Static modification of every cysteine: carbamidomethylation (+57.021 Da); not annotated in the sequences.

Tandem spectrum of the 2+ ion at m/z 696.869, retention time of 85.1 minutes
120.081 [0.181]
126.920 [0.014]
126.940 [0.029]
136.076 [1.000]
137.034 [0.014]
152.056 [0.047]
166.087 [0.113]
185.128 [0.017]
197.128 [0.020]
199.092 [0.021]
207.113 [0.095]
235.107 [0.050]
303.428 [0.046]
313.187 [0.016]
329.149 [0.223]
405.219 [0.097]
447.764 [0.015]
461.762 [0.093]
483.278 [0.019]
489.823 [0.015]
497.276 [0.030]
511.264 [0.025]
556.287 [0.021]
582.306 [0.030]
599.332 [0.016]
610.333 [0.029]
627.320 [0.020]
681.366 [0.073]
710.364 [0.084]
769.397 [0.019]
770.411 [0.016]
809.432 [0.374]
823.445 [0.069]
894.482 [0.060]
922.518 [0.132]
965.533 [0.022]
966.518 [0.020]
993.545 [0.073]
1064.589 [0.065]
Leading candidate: VPVAGWAQIAAYF
Assignment confidence: near certain
Other candidates: n/a
PTMs: none; Formula: C69H97N15O16; Calculated monoisotopic mass: 1391.7238 Da; Matched intensity: 76%; Measured neutral mass: 1391.723 Da; Residues whose order the peaks leave open: V1-P2, V3-W6
What each peak is: {"y1": 166.087, "y2": 329.149, "b2": 197.128, "b6": 610.333, "b7": 681.366, "b8": 809.432, "b9": 922.518, "b10": 993.545, "b11": 1064.589, "internal IA": 185.128, "internal AY-CO": 207.113, "internal AY": 235.107, "internal AQI": 313.187, "internal PVAGW": 511.264, "internal PVAGWA": 582.306, "Imm-F": 120.081, "Imm-Y": 136.076}

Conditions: The protease here was trypsin. Fragmented by HCD.